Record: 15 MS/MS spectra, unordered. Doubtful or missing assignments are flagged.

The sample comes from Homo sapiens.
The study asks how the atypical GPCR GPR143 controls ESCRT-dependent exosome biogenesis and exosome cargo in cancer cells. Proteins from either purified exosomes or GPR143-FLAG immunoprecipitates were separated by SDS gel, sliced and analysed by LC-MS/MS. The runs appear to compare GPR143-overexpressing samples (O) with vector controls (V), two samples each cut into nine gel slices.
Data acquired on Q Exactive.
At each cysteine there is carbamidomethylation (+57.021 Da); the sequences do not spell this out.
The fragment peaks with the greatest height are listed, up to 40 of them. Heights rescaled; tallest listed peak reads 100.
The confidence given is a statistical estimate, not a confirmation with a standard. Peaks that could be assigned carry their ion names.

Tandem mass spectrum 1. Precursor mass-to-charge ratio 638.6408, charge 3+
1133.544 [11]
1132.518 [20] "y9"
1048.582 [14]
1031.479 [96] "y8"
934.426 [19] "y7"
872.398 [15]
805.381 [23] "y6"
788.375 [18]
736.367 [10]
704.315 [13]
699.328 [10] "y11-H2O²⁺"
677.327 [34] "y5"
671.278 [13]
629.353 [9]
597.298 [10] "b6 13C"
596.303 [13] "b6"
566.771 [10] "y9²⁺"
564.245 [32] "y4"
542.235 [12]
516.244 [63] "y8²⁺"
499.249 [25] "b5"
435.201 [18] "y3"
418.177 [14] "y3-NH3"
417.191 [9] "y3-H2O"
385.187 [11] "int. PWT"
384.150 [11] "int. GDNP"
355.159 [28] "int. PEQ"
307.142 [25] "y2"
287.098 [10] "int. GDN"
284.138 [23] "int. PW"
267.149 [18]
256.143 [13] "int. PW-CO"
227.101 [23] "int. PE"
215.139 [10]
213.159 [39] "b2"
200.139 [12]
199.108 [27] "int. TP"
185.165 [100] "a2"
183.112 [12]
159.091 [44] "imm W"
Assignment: VIGDNPWTPEQLEQCK
Confidence: almost certain
Mods: only the fixed ones
Calculated mass: 1912.8989 Da
Mass error: +0.9 ppm
Protein match: Proteasome adapter and scaffold protein ECM29 (ECPAS, Q5VYK3)
Position in protein: 229-244
Measured neutral mass: 1912.901 Da
Residues the ladder does not order: V1-I2, G3-N5, C15-K16

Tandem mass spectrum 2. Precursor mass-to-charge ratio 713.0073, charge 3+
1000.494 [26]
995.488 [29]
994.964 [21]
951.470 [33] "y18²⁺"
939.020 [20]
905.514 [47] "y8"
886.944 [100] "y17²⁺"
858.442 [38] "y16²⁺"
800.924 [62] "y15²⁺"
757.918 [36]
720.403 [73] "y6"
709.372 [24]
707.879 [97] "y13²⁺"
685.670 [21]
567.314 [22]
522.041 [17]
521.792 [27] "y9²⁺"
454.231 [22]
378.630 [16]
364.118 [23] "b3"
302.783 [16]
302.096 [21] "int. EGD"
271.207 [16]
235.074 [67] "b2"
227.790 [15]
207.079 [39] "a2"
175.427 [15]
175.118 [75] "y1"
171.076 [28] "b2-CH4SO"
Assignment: M(ox)SEGDSVGESVHGKPSVVYR with an M+1 precursor
Confidence: almost certain
Mods: oxidation on M1
Calculated mass: 2134.9953 Da
Protein match: Protein RER1 (RER1, O15258)
Position in protein: 1-20
Measured neutral mass: 2136.000 Da (M+1 peak)
Residues the ladder does not order: M1-S2, S6-V7, G8-V11, G13-K14, P15-Y19

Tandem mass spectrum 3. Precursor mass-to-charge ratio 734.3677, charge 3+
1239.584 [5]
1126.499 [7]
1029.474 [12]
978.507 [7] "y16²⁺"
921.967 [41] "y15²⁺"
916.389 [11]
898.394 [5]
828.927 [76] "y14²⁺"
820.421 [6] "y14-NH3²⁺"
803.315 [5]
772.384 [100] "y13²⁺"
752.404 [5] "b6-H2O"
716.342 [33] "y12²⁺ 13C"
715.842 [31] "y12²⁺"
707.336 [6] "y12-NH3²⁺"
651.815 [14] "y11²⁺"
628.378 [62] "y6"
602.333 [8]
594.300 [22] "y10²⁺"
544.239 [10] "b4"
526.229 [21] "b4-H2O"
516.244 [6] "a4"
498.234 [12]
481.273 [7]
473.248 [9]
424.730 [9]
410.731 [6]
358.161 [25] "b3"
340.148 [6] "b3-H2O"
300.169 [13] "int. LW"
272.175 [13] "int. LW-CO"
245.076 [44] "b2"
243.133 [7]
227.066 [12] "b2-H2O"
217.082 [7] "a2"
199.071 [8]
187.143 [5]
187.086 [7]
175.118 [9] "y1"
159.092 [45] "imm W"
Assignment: EDLWILQDQCRDPAVSVR with an M+1 precursor
Confidence: almost certain
Mods: only the fixed ones
Calculated mass: 2199.0743 Da
Protein match: Condensin-2 complex subunit D3 (NCAPD3, P42695)
Position in protein: 579-596
Measured neutral mass: 2200.081 Da (M+1 peak)
Residues the ladder does not order: E1-D2, Q9-D12, P13-V17

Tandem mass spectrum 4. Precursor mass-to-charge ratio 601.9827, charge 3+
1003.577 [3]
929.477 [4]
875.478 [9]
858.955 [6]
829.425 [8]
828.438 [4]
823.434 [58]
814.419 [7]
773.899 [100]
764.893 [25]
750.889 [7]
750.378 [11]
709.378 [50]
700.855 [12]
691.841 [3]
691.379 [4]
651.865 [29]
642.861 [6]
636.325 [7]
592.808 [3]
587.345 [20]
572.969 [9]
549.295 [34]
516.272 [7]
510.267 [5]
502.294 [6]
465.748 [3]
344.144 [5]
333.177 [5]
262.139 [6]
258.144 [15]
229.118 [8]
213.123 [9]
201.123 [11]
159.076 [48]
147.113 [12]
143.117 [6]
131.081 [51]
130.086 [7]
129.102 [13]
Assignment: unidentified
Measured neutral mass: 1802.926 Da

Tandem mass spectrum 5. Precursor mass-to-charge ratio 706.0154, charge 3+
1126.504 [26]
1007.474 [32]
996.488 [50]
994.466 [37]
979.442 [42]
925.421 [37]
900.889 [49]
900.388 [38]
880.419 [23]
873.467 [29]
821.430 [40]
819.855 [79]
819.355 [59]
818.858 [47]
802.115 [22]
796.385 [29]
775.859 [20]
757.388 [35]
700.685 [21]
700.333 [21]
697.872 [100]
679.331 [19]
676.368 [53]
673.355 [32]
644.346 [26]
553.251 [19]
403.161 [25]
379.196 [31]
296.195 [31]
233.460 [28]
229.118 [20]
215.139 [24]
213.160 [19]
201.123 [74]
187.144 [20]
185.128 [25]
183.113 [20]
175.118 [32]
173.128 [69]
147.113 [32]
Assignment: no peptide assigned
Measured neutral mass: 2115.024 Da

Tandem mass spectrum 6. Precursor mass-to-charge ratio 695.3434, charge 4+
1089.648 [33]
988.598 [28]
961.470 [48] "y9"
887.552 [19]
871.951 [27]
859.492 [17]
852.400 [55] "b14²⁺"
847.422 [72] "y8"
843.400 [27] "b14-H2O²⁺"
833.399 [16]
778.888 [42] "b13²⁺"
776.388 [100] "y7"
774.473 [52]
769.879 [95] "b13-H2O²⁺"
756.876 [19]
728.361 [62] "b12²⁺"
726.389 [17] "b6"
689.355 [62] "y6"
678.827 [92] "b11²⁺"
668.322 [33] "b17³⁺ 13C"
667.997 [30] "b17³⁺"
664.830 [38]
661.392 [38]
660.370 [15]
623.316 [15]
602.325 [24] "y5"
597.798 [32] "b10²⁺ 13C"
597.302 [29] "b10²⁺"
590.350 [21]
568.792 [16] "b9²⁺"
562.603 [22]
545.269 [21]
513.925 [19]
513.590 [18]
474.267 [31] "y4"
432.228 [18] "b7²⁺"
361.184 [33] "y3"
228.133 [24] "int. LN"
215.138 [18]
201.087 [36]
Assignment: NRVDLQHLCGYVTM(ox)LNASSQLADR with an M+1 precursor
Confidence: almost certain
Mods: oxidation on M14
Calculated mass: 2776.3385 Da
Protein match: Protein FAM91A1 (FAM91A1, Q658Y4)
Position in protein: 645-668
Measured neutral mass: 2777.344 Da (M+1 peak)
Residues the ladder does not order: N1-Q6, L8-C9, A22-R24

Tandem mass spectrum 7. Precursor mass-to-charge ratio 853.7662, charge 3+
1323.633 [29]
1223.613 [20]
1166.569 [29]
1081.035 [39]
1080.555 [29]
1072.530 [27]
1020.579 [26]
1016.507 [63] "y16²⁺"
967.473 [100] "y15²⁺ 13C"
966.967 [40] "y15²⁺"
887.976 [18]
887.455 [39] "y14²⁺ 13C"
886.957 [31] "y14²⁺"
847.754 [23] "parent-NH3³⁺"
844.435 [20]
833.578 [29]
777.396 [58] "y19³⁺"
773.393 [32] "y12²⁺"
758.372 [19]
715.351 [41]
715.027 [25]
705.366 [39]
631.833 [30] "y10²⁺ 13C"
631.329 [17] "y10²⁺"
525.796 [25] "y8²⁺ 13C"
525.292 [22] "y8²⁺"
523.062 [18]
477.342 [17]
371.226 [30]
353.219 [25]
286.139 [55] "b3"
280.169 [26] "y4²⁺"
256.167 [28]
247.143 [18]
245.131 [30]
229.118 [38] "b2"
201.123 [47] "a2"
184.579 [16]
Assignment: LDGLQVCNLHFPDYVLDEVRR with an M+1 precursor
Confidence: almost certain
Mods: only the fixed ones
Calculated mass: 2557.2747 Da
Protein match: Kelch-like protein 15 (KLHL15, Q96M94)
Position in protein: 582-602
Measured neutral mass: 2558.277 Da (M+1 peak)
Residues the ladder does not order: L1-D2, L4-Q5, N8-L9, H10-F11, P12-D13, Y14-D17, E18-R21

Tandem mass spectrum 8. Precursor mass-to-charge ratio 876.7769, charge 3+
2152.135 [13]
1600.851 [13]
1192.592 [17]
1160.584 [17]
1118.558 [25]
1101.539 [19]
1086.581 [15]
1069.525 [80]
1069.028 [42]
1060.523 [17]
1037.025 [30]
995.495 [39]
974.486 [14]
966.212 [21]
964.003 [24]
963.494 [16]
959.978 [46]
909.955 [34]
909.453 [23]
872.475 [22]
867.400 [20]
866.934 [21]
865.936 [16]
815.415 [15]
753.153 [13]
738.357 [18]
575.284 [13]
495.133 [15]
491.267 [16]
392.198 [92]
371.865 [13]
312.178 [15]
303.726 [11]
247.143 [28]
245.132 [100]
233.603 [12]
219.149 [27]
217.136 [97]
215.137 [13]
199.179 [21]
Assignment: unknown
Measured neutral mass: 2627.309 Da

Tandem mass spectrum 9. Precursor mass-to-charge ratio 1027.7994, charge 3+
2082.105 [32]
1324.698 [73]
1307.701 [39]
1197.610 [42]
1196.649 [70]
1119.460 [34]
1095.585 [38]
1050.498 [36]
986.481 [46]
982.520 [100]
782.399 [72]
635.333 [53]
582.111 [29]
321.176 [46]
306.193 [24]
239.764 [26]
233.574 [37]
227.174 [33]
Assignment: unassigned
Measured neutral mass: 3080.376 Da

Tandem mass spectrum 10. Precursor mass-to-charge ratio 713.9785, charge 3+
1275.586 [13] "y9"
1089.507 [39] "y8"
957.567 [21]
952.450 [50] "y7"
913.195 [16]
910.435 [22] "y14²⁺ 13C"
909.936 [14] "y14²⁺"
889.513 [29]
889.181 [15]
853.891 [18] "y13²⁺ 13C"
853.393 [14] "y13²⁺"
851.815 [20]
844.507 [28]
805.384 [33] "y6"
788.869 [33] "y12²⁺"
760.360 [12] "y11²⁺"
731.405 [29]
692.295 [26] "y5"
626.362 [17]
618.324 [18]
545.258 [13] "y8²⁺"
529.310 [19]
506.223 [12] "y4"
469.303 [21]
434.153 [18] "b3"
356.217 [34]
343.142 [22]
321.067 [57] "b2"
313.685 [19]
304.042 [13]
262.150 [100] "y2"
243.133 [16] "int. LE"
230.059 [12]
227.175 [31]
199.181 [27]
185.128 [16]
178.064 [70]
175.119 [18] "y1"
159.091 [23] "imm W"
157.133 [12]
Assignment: CCLEGPFWHFLWEDSR with an M+1 precursor
Confidence: almost certain
Mods: only the fixed ones
Calculated mass: 2137.9139 Da
Protein match: Spatacsin (SPG11, Q96JI7)
Position in protein: 78-93
Measured neutral mass: 2138.914 Da (M+1 peak)
Residues the ladder does not order: P6-F7, E13-D14

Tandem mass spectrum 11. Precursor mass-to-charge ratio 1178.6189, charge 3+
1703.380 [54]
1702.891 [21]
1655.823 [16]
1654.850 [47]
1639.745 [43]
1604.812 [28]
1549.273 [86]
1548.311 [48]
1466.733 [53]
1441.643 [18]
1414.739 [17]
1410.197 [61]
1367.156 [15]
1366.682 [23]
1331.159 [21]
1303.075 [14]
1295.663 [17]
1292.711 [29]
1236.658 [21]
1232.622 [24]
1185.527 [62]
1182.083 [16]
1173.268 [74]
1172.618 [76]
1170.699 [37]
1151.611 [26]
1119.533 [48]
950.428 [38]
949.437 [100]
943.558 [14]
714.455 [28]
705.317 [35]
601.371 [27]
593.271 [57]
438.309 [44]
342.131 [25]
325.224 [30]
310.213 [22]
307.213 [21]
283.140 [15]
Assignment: no peptide assigned
Measured neutral mass: 3532.835 Da

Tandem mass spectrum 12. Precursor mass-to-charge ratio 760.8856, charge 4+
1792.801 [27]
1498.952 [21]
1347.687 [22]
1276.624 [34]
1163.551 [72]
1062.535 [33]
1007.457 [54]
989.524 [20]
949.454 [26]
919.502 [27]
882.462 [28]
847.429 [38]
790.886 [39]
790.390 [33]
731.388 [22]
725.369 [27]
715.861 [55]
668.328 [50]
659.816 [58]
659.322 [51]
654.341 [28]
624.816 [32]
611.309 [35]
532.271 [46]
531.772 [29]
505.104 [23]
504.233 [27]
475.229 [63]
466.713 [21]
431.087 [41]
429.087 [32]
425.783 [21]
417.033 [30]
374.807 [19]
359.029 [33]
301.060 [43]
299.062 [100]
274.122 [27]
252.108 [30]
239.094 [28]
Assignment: no peptide assigned
Measured neutral mass: 3039.513 Da

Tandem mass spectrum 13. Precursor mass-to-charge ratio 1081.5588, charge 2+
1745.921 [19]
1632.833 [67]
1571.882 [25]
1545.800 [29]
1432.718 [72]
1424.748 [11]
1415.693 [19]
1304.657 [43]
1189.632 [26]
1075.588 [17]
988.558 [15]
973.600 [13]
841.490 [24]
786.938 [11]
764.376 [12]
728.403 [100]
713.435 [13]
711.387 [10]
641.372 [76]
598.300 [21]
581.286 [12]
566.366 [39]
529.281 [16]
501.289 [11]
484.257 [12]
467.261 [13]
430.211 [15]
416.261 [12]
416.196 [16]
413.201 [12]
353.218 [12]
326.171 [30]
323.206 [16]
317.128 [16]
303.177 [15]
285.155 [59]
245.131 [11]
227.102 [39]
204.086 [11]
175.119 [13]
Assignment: none found
Measured neutral mass: 2161.103 Da

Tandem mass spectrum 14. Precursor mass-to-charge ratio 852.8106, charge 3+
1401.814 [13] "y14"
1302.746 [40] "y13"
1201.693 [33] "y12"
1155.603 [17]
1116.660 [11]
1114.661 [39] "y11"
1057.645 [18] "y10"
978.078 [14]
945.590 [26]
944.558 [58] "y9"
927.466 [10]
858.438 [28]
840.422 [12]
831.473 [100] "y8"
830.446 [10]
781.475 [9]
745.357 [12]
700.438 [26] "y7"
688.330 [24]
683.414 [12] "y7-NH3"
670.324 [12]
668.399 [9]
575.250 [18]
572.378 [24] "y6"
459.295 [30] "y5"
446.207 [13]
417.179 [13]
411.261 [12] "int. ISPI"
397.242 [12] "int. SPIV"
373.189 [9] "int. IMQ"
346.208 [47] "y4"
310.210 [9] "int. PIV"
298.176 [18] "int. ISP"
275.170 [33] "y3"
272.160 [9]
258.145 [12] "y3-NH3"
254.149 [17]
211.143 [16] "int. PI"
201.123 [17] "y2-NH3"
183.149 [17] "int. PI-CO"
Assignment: (ac)-GTLMELGISPIVTSGLIMQLLAGAK with an M+1 precursor
Confidence: almost certain
Mods: acetylation on the N-terminus
Calculated mass: 2554.4114 Da
Measured neutral mass: 2555.410 Da (M+1 peak)
Residues the ladder does not order: G1-I11, G23-K25

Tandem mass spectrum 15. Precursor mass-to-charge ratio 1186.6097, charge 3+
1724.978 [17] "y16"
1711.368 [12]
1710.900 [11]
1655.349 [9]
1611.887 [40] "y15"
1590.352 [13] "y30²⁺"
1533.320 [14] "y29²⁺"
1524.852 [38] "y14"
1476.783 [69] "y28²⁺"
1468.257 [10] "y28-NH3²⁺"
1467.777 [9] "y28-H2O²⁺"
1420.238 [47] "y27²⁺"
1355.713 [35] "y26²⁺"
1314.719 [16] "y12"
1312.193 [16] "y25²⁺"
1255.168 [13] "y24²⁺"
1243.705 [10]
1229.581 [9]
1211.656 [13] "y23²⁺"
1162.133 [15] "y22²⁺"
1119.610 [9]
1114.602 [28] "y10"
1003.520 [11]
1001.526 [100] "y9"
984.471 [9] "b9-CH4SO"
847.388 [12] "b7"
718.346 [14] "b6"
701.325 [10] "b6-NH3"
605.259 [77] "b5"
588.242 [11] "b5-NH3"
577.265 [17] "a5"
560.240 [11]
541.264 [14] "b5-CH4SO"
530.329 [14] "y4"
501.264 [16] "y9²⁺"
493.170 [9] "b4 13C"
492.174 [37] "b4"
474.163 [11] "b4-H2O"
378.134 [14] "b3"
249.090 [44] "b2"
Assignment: M(ox)TENILESNSVTATSTHISPISILPASTDILER with an M+1 precursor
Confidence: almost certain
Mods: oxidation on M1
Calculated mass: 3555.7978 Da
Protein match: Protein FAM13B (FAM13B, Q9NYF5)
Position in protein: 269-301
Measured neutral mass: 3556.807 Da (M+1 peak)
Residues the ladder does not order: M1-T2, T12-H17, P20-I21, S22-I23, P25-D29, I30-R33